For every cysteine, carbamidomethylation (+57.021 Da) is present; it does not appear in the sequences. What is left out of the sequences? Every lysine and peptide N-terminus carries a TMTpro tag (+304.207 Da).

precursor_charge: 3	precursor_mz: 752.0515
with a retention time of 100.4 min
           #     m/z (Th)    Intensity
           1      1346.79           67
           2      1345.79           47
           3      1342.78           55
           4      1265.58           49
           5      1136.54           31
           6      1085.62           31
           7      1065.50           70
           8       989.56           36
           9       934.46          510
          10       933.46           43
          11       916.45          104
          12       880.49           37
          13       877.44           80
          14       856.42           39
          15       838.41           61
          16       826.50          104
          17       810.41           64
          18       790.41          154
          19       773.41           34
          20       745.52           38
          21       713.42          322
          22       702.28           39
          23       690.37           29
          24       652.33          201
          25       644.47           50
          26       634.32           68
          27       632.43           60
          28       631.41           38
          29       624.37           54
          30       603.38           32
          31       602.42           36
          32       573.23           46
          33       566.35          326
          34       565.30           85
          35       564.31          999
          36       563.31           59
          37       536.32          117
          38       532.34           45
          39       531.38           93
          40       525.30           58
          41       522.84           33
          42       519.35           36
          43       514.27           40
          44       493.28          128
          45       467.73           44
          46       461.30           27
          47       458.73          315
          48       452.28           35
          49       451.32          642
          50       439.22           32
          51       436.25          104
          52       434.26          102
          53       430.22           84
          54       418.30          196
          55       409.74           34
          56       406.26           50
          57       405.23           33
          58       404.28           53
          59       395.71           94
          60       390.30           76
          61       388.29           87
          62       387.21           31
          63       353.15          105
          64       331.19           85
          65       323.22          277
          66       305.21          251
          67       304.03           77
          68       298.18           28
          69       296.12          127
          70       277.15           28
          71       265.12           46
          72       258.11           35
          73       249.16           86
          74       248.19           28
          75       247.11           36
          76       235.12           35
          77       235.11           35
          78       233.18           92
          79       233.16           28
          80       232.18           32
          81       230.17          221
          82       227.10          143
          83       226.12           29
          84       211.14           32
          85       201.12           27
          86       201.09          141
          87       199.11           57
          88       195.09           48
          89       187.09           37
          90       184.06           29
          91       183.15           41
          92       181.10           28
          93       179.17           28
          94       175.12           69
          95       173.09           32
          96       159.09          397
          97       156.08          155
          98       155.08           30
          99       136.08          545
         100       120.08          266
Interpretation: MGAPESGMAEYLFDK
Probability: 99%
Modified residues: only the fixed ones | Elemental formula: C88[13C]14H158N18[15N]4O30S2 | Calculated mass: 2253.1307 Da | Share of listed intensity explained: 53% | Bond coverage: 13 of 14 | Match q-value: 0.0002 | Observed mass: 2253.133 Da | Residues whose order the peaks leave open: P4-E5
Ions assigned:
- b3, 564.31
- y1, 451.32
- Y immonium, 136.08
- b7, 934.46
- y2, 566.35
- y3, 713.42
- F immonium, 120.08
- intact tag, 305.21
- y8-17^2, 652.33
- b5, 790.41
- internal PE, 227.10
- internal AE, 201.09
- b2, 493.28
- a3, 536.32
- b1, 436.25
- b7-18, 916.45
- y4, 826.50
- internal YL-28, 249.16
- b6, 877.44
- b8, 1065.50
- internal PE-28, 199.11
- b10, 1265.58
- internal PESGMA, 573.23
- y5, 989.56
- internal AE-28, 173.09
- b9, 1136.54
- internal GAP, 226.12
- internal YL, 277.15

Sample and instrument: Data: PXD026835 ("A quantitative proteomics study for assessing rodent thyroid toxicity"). In terms of species, the sample is from Rattus norvegicus. Recorded for this sample: strain: Wistar (RjHan:WI), male; material: liver; fraction: 1. Enzyme used for proteolysis: trypsin. Instrument = Q Exactive HF; fragmentation = HCD.